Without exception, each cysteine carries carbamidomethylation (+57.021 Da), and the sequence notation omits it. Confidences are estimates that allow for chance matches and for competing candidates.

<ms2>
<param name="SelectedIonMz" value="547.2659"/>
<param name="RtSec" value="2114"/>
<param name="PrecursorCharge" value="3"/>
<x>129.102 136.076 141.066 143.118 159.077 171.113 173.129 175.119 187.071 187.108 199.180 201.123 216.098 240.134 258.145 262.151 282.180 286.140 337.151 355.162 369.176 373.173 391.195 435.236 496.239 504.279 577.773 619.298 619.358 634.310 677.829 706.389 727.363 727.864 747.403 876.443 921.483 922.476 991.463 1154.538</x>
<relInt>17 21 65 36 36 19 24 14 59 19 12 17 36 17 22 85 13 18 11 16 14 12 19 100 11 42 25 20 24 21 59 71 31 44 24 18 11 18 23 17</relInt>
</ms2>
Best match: ADVSLYN(deam)EKDIESR (secure, 99%)
PTMs: deamidation on N7 | Molecular formula: C69H110N18O28 | Explained intensity: 58% | Cleavages seen: 11 of 13 | From protein: Disintegrin and metalloproteinase domain-containing protein 2 (ADAM2, Q99965) | Location: 148-161 | Species: Homo sapiens | Neutral mass: 1638.776 Da | Residues the ladder does not order: A1-D2, K9-D10
What each peak is: [(136.076, "immonium Y"), (159.077, "a2"), (173.129, "int. SL-CO"), (175.119, "y1"), (187.071, "b2"), (187.108, "int. VS"), (201.123, "int. SL"), (258.145, "a3"), (262.151, "y2"), (286.140, "b3"), (355.162, "b4-H2O"), (373.173, "b4"), (391.195, "y3"), (496.239, "y8 2+"), (504.279, "y4"), (577.773, "y9 2+"), (634.310, "y10 2+"), (677.829, "y11 2+"), (727.363, "y12 2+"), (727.864, "y12 2+ iso1"), (747.403, "y6"), (876.443, "y7"), (991.463, "y8"), (1154.538, "y9")]

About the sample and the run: The sample derives from Homo sapiens. The protein sample was treated with trypsin for digestion. Fragment ions were generated by HCD.